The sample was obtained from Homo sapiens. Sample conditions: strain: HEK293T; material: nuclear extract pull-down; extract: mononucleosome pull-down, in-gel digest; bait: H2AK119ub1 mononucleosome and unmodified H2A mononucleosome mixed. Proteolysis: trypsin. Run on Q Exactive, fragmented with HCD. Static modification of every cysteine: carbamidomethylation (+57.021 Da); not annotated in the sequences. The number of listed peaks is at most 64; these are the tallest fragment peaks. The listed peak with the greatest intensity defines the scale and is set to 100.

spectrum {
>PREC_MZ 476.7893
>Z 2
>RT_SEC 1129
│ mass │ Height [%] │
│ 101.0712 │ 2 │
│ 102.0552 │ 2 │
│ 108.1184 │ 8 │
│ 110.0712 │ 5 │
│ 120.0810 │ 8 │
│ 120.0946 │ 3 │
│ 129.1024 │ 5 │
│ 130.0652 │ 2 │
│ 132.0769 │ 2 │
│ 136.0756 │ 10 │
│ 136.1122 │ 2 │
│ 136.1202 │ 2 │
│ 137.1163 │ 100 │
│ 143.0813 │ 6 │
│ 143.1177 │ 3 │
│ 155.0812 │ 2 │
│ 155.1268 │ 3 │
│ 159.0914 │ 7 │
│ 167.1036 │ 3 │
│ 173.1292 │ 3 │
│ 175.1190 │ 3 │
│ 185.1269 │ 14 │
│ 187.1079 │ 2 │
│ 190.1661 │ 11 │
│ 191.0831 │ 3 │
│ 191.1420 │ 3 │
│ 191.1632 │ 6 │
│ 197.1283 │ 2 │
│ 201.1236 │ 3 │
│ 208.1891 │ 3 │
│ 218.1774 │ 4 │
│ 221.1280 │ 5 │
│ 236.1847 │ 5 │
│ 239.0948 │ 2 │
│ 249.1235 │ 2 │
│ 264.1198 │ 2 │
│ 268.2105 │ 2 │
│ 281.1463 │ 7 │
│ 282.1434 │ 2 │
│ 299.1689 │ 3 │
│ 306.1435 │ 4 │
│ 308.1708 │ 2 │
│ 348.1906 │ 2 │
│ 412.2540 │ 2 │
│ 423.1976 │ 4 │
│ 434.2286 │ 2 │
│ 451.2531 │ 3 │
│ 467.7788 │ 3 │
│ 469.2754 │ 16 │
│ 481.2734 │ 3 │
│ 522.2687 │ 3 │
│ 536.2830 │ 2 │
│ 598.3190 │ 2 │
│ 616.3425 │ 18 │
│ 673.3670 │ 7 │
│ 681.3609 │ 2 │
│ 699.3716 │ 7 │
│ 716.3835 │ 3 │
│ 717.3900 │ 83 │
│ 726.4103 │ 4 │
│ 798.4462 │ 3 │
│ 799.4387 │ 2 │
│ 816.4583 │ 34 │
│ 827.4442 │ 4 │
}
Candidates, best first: {"K[+8.0142]VTFGLNR[+10.0083]": "99%"}
Modifications: a heavy SILAC label on K1 and a heavy SILAC label on R8 | Explained intensity: 45% | Taxon: Homo sapiens | Stretches of unproven order: none
Assigned peaks:
Imm-F 120.0810
int(VT-CO) 173.1292
y1 185.1269
int(VT) 201.1236
a2 208.1891
int(TF-CO) 221.1280
b2 236.1847
int(TF) 249.1235
y2-NH3 282.1434
y2 299.1689
int(TFG) 306.1435
int(VTF) 348.1906
y3 412.2540
parent-H2O 2+ 467.7788
y4 469.2754
y5 616.3425
y6 717.3900
y7-H2O 798.4462
y7-NH3 799.4387
y7 816.4583